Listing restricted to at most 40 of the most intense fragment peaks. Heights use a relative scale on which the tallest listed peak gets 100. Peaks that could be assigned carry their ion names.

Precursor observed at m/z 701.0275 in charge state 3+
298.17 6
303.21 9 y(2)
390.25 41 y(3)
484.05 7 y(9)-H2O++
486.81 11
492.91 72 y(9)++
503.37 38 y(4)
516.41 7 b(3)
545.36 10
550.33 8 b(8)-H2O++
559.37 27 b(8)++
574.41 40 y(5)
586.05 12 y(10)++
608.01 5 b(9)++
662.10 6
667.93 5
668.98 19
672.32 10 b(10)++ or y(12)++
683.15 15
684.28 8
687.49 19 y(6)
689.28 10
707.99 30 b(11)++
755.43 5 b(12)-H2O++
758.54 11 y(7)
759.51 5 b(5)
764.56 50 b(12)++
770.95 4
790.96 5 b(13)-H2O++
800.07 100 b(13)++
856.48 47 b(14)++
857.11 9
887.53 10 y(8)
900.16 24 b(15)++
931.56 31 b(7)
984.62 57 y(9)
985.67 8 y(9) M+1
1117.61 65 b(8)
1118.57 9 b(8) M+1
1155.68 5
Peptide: [TMT6plex]-QGTWGGDWPEALAISQR 99%
Mods: a TMT 6/10/11-plex tag on the N-terminus | Calculated mass: 2100.0591 Da | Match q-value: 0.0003 | Source protein: IgG receptor FcRn large subunit p51 (FCGRT, P55899) | Precursor neutral mass: 2100.061 Da | Residues whose order the peaks leave open: Q1-T3, W4-G5, G6-D7, Q16-R17

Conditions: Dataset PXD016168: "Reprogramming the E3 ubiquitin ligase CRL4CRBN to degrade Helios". Source species: Homo sapiens. Recorded for this sample: run type: fraction series; strain: Jurkat; material: cells; health: T-cell acute lymphoblastic leukemia cell line; time: 4 hours; tmt channels: vehicle (DMSO) x3, ALV1 1 µM, ALV2 1 µM; fraction: 13. The digest was prepared with trypsin. The measurements used Orbitrap Fusion Lumos as the mass spectrometer and CID for fragmentation. Fragments were measured at unit resolution, so match them within 0.5 m/z.